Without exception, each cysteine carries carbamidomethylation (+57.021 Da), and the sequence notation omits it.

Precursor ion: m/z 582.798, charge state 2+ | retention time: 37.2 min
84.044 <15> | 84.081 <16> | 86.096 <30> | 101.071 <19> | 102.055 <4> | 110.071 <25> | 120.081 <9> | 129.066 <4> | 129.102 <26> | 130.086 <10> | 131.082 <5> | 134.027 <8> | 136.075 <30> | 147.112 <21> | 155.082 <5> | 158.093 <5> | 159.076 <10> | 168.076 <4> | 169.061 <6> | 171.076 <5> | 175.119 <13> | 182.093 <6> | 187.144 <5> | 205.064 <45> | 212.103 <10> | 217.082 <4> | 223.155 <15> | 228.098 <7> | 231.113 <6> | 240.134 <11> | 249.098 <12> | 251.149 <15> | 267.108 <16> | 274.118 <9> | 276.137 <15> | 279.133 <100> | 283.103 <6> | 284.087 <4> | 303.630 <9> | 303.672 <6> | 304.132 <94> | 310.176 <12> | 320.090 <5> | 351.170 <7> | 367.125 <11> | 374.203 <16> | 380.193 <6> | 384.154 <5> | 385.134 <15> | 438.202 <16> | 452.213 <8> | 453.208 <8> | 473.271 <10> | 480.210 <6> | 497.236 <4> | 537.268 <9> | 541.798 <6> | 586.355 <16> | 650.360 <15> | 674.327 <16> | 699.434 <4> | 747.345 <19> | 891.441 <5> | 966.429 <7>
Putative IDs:
  QGDTILVSGM[Oxidation]K (prob. 0.99)
Modified residues: oxidation on M10; Molecular formula: C48H85N13O18S; Monoisotopic mass: 1163.5856 Da; Share of listed intensity explained: 33%; Protein: Nuclear pore membrane glycoprotein 210 (NUP210, Q8TEM1); Species: Homo sapiens
Assigned peaks: 84.044 = imm(Q-NH3), 84.081 = imm(K-NH3), 86.096 = imm(L/I), 101.071 = a1, 129.102 = y1-H2O, 130.086 = y1-NH3, 147.112 = y1, 158.093 = a2, 168.076 = b2-H2O, 169.061 = b2-NH3, 276.137 = y2-H2O, 283.103 = b3-H2O, 284.087 = b3-NH3, 351.170 = y3, 374.203 = y4-CH4SO, 384.154 = b4-H2O, 385.134 = b4-NH3, 438.202 = y4, 473.271 = y5-CH4SO, 497.236 = b5-H2O, 537.268 = y5, 586.355 = y6-CH4SO, 650.360 = y6

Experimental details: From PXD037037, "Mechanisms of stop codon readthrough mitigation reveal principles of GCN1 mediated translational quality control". The study covers Caenorhabditis elegans and Homo sapiens. Protease for the digest: trypsin. Instrument: Q Exactive HF, HCD.